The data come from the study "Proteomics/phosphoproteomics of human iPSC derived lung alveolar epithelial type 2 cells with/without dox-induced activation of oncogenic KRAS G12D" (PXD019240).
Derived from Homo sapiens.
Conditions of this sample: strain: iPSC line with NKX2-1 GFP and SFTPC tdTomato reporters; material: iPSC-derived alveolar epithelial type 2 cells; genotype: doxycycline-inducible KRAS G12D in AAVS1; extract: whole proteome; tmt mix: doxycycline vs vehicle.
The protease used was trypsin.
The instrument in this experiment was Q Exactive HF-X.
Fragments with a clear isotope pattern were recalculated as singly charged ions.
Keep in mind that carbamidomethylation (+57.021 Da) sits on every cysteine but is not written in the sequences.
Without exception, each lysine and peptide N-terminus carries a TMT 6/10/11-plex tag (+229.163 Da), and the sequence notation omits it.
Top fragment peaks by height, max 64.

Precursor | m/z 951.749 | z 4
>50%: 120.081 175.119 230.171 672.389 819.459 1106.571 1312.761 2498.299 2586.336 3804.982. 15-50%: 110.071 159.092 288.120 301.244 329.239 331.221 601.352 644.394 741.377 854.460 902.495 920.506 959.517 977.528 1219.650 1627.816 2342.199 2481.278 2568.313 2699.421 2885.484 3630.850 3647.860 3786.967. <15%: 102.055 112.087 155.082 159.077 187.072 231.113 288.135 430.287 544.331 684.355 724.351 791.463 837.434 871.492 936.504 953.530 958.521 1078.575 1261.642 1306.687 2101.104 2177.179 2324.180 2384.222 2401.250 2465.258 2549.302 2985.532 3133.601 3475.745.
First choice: VTNGAFTGEISPGMIKDCGATWVVLGHSERR
Assignment confidence: almost certain
Theoretical neutral mass: 3802.9653 Da
Share of listed intensity explained: 73%
Cleavages seen: 20 of 30
Protein: Triosephosphate isomerase (TPI1, P60174)
Species: Homo sapiens
Observed mass: 3802.967 Da
Fragment matches: 102.055 -> imm(E); 110.071 -> imm(H); 112.087 -> imm(R-NH3); 120.081 -> imm(F); 155.082 -> int PG; 159.077 -> int TG; 159.092 -> imm(W); 175.119 -> y1; 187.072 -> int GE; 230.171 -> intact tag; 288.120 -> int TGE; 288.135 -> int TW; 301.244 -> a1; 329.239 -> b1; 331.221 -> y2; 430.287 -> b2; 544.331 -> b3; 601.352 -> b4; 644.394 -> a5; 672.389 -> b5; 684.355 -> y5; 724.351 -> y6-NH3; 741.377 -> y6; 791.463 -> a6; 819.459 -> b6; 837.434 -> y7-NH3; 854.460 -> y7; 871.492 -> int PGMIKD; 902.495 -> b7-H2O; 920.506 -> b7; 936.504 -> y8-NH3; 953.530 -> y8; 959.517 -> b8-H2O; 977.528 -> b8; 1078.575 -> a9; 1106.571 -> b9; 1219.650 -> b10; 1306.687 -> b11; 1627.816 -> y14; 2177.179 -> b17; 2384.222 -> y19-NH3; 2401.250 -> y19; 2465.258 -> b20; 2481.278 -> y20-NH3; 2498.299 -> y20; 2549.302 -> b21-NH3; 2568.313 -> y21-NH3; 2985.532 -> y25; 3475.745 -> y30